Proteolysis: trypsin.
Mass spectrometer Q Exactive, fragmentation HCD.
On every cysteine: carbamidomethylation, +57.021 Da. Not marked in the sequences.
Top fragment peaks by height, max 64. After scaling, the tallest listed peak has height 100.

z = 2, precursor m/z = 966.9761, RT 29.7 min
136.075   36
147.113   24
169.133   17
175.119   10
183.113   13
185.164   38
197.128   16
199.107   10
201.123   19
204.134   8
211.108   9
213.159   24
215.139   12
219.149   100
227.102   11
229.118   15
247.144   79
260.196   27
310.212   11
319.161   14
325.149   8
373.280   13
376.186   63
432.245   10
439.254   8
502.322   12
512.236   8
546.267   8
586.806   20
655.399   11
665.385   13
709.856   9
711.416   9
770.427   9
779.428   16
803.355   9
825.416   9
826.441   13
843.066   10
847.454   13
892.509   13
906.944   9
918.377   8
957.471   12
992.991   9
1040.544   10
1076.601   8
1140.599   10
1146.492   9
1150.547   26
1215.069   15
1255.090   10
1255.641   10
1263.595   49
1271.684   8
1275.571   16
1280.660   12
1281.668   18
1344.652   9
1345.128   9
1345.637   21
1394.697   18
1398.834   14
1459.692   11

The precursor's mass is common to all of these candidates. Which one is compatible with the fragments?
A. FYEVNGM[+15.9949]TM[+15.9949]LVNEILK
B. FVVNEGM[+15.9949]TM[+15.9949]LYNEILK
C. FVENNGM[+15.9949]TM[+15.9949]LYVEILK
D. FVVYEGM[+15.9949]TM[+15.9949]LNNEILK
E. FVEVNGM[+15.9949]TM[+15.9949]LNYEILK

It is E, FVEVNGM[+15.9949]TM[+15.9949]LNYEILK. Matched b and y ion counts: 7 for A, 9 for B, 6 for C, 5 for D and 11 for E.

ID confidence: firm
Annotated peaks: 147.113 y1 +K; 260.196 y2 +L; 373.280 y3 +I; 502.322 y4 +E; 665.385 y5 +Y; 779.428 y6 +N; 892.509 y7 +L; 1140.599 y9 +TM[+15.9949]; 1344.652 y11 +GM[+15.9949]; 247.144 b2 +FV; 376.186 b3 +E; 1076.601 y9-CH4SO; 1280.660 y11-CH4SO; 1394.697 y12-CH4SO; 219.149 a2; 136.075 imm(Y); 1281.668 y11-CH4SO isotope